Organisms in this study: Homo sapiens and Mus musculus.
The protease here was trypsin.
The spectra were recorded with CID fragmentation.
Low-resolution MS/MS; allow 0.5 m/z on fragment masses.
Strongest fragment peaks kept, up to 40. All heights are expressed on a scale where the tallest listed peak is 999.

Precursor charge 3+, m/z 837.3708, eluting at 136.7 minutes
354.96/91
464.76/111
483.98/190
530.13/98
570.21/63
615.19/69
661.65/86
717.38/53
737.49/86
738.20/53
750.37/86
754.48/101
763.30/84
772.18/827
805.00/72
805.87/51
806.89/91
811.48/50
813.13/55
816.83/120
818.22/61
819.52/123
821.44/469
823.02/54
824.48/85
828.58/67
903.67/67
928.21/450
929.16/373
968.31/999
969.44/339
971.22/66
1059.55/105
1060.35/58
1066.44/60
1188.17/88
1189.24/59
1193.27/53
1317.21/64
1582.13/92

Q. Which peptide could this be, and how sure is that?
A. (tmt)-MEEMAFPQEEMPNFEEHR, 0.99

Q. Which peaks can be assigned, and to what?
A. 464.76 -> y7++; 530.13 -> y8++; 570.21 -> y4+; 661.65 -> b9++; 750.37 -> b4+; 763.30 -> y12-NH3++ or y12-H2O++; 772.18 -> y12++; 821.44 -> b5+; 928.21 -> y7+; 968.31 -> b6+; 969.44 -> b6+ isotope; 971.22 -> b14++; 1059.55 -> y8+; 1066.44 -> y17-H2O++; 1188.17 -> y9+; 1189.24 -> y9+ isotope; 1193.27 -> b8+

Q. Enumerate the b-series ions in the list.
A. b4, b5, b6, b8, b9 and b14.